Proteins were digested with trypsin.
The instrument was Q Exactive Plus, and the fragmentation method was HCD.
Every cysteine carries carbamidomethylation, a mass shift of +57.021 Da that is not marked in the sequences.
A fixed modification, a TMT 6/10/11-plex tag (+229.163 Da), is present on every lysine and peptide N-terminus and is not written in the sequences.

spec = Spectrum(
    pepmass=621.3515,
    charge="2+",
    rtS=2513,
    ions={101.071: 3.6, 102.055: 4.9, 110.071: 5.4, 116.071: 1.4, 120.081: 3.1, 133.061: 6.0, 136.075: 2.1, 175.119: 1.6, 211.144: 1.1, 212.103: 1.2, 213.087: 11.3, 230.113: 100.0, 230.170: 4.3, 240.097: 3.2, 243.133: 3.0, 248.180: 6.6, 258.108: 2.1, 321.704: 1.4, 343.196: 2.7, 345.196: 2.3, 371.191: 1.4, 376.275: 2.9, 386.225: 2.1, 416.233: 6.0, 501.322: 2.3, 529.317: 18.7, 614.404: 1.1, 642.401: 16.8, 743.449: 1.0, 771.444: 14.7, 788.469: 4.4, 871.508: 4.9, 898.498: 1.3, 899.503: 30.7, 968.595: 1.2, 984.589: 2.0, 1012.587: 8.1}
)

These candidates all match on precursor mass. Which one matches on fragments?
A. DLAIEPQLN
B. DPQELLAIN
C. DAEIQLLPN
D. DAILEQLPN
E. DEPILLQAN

DAILEQLPN, candidate D.

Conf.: almost certain, 99%
Annotated peaks: 230.113 (y2); 899.503 (b6); 529.317 (b3); 642.401 (b4); 771.444 (b5); 213.087 (y2-NH3); 1012.587 (b7); 133.061 (y1); 416.233 (b2); 102.055 (immonium E); 871.508 (a6); 230.170 (cleaved tag); 101.071 (immonium Q); 240.097 (internal-EQ-H2O); 243.133 (internal-LE); 343.196 (y3); 345.196 (b1); 501.322 (a3); 258.108 (internal-EQ); 984.589 (a7); 371.191 (internal-LEQ); 212.103 (y2-H2O); 614.404 (a4); 211.144 (internal-LP); 743.449 (a5)